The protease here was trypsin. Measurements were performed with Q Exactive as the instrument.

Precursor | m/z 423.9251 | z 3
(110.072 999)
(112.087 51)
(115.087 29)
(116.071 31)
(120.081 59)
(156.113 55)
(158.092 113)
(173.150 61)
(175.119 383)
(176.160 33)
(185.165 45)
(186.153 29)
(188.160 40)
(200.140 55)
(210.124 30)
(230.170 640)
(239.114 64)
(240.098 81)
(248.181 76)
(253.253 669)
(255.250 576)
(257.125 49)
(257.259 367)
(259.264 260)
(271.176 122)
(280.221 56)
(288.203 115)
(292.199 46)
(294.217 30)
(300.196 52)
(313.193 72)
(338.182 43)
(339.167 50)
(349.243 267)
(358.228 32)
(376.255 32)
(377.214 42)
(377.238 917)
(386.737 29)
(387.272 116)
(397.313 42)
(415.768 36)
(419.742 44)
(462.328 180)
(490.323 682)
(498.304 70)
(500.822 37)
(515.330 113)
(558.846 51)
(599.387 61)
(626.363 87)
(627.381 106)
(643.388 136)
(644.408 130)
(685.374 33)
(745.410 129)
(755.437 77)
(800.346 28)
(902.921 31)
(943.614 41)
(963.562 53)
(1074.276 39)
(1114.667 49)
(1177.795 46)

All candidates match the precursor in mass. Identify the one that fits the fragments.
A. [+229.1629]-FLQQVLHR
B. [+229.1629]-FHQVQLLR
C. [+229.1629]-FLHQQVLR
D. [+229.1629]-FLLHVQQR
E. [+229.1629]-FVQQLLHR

It's C: [+229.1629]-FLHQQVLR.

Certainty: 0.99
Interpreted peaks:
m/z 110.072: imm. H
m/z 112.087: imm. R-NH3
m/z 120.081: imm. F
m/z 158.092: y1-NH3
m/z 175.119: y1
m/z 230.170: intact tag
m/z 257.125: internal QQ
m/z 271.176: y2-NH3
m/z 288.203: y2
m/z 349.243: a1
m/z 377.238: b1
m/z 387.272: y3
m/z 462.328: a2
m/z 490.323: b2
m/z 498.304: y4-NH3
m/z 515.330: y4
m/z 599.387: a3
m/z 626.363: y5-NH3
m/z 627.381: b3
m/z 643.388: y5
m/z 755.437: b4